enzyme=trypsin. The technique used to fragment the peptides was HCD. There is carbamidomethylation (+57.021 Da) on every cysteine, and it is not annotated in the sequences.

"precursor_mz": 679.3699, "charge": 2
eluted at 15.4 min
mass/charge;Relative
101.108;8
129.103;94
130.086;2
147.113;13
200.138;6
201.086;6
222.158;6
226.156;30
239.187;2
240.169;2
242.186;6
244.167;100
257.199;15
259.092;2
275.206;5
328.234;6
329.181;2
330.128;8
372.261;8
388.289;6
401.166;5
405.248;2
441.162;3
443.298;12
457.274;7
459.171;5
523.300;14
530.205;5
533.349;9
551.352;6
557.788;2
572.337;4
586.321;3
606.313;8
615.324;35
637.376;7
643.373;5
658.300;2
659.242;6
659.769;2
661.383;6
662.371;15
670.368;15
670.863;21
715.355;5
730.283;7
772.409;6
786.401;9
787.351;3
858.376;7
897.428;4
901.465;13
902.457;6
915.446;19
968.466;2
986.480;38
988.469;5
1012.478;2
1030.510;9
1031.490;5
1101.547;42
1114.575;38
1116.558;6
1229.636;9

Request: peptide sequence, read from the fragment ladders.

The precursor ion (m/z 679.3699, charge 2+) has a neutral mass of 1356.725 Da.

Beginning at water plus a proton (19.018), read the y ions from the C-terminus:
y1 147.113: +128.095 = K
y2 244.167: +97.054 = P
y3 372.261: +128.094 = K
y4 443.298: +71.037 = A
y5 572.337: +129.039 = E
y6 643.373: +71.036 = A
y7 772.409: +129.036 = E
y8 901.465: +129.056 = E
y9 1030.510: +129.045 = E
y10 1101.547: +71.037 = A
y11 1229.636: +128.089 = K
MH+ minus the last y ion: 128.10 = K

b series, read from the N-terminus, starting from a proton (1.007):
b2 257.199: +256.192 = tentatively K + K
b3 328.234: +71.035 = A
b4 457.274: +129.040 = E
b5 586.321: +129.047 = E
b6 715.355: +129.034 = E
b7 786.401: +71.046 = A
b8 915.446: +129.045 = E
b9 986.480: +71.034 = A
b10 1114.575: +128.095 = K
MH+ - H2O - last b ion: 225.15 = possibly K + P (order not shown)

The assignment is KKAEEEAEAKPK, and calculation gives its mass as 1356.725 Da.

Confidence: 0.99
Fragment annotation: 244.17 [y2], 129.10 [y1-H2O], 1101.55 [y10], 1114.58 [b10], 986.48 [b9], 615.32 [y11 2+], 226.16 [y2-H2O], 670.86 [prec-NH3 2+], 915.45 [b8], 670.37 [prec-H2O 2+], 257.20 [b2], 901.47 [y8], 147.11 [y1], 443.30 [y4], 1030.51 [y9], 1229.64 [y11], 786.40 [b7], 372.26 [y3], 606.31 [b11 2+], 330.13 [internal AEE], 101.11 [a1], 457.27 [b4], 772.41 [y7], 201.09 [internal AE], 328.23 [b3], 200.14 [internal KA], 643.37 [y6], 401.17 [internal EAEA], 715.36 [b6], 459.17 [internal AEEE], 572.34 [y5], 897.43 [b8-H2O], 586.32 [b5], 240.17 [b2-NH3], 130.09 [y1-NH3], 239.19 [b2-H2O], 1012.48 [y9-H2O], 557.79 [b10 2+], 968.47 [b9-H2O], 259.09 [internal EE], 329.18 [internal KAE]